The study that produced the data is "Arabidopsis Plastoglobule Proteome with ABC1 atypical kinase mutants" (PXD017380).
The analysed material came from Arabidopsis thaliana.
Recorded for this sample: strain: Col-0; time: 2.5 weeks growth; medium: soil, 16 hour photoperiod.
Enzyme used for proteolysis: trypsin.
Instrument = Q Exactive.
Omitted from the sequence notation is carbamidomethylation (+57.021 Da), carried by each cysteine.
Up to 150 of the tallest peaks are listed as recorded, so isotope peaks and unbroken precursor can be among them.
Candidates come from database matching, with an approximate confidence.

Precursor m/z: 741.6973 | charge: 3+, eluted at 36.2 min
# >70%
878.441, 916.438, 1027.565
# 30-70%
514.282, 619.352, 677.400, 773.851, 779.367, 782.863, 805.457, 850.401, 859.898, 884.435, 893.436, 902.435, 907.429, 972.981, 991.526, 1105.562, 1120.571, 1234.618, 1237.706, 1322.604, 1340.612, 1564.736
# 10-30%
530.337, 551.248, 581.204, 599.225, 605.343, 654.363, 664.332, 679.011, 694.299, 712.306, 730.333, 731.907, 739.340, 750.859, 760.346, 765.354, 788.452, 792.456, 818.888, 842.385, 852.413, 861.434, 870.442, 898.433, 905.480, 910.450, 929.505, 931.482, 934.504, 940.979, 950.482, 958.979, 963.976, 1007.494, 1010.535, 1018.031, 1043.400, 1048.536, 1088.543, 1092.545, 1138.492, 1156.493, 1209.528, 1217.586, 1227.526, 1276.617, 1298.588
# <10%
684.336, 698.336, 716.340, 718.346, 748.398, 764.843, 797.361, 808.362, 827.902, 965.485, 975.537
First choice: EHGM(ox)GAICNGIALHSPGLIPY
Estimated probability: 0.90
Next best: EH(ox)GMGAICNGIALHSPGLIPY, probability 0.10
Mods: oxidation on M4
Chemical formula: C97H151N27O29S2
Mass error: +4.0 ppm
Matched intensity: 34%
Specificity: one end was not made by the enzyme
Stretches of unproven order: E1-G3, M4-A6, C8-N9, P16-G17, P20-Y21
Labelled peaks for the leading candidate: 599.23 b6; 619.35 y12^2; 694.30 b7-18; 712.31 b7; 730.33 b14-18^2; 739.34 b14^2; 773.85 b15-18^2; 782.86 b15^2; 859.90 b17^2; 907.43 b18-18^2; 916.44 b18^2; 950.48 y18^2; 963.98 b19-18^2; 972.98 b19^2; 1043.40 b10; 1138.49 b11-18; 1156.49 b11; 1209.53 b12-18; 1227.53 b12; 1237.71 y12; 1276.62 b13-64; 1322.60 b13-18; 1340.61 b13